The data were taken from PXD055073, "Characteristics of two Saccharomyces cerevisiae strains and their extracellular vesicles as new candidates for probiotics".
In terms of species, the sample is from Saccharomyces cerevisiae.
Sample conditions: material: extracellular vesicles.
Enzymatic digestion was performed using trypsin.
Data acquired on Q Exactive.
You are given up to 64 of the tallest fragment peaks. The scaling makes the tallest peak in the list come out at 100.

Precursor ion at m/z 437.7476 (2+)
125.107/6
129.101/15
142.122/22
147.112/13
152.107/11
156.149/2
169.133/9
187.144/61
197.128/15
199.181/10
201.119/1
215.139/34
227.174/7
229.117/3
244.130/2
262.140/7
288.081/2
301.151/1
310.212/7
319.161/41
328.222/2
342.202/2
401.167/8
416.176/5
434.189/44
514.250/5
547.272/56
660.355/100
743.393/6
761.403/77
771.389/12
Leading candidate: LTLLDGDK (prob. 99%)
PTMs: none
Formula: C38H67N9O14
Matched intensity: 89%
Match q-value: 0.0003
Residues whose order the peaks leave open: none
Marked peaks:
y1-H2O: 129.101
y1: 147.112
a2: 187.144
b2-H2O: 197.128
internal LL-CO: 199.181
b2: 215.139
internal LL: 227.174
internal LD: 229.117
y2-H2O: 244.130
y2: 262.140
internal DGD: 288.081
y3-H2O: 301.151
b3-H2O: 310.212
y3: 319.161
b3: 328.222
internal LLD: 342.202
internal LDGD: 401.167
y4-H2O: 416.176
y4: 434.189
y5: 547.272
y6: 660.355
y7-H2O: 743.393
y7: 761.403